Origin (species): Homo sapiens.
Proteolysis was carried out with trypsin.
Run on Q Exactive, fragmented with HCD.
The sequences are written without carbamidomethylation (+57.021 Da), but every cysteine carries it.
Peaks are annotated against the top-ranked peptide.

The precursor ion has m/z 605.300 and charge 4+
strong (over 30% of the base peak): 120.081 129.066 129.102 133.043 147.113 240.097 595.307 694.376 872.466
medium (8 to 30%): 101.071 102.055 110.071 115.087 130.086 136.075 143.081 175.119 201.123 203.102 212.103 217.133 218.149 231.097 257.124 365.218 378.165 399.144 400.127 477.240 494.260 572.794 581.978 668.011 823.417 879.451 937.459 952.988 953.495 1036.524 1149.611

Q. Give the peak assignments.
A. 147.113 y1, 218.149 y2, 365.218 y3, 494.260 y4, 595.307 y5, 694.376 y6, 823.417 y7, 937.459 y8, 1036.524 y9, 1149.611 y10, 879.451 y15^2+, 952.988 y16^2+, 668.011 y17^3+, 257.124 b2, 129.102 y1-H2O, 130.086 y1-NH3, 201.123 y2-NH3, 240.097 b2-NH3, 399.144 b3-H2O, 400.127 b3-NH3, 101.071 a1, 203.102 internal TE-CO, 231.097 internal TE, 378.165 internal TEF, 102.055 imm. E, 110.071 imm. H, 120.081 imm. F, 133.043 imm. C(cam), 953.495 y16^2+ iso1

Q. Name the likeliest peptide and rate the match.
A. QQCPFEDHVKLVNEVTEFAK
Confidence: 0.99

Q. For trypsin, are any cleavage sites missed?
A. 1 altogether: after K10.

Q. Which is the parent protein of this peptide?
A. Albumin (ALB, P02768), residues 56 to 75.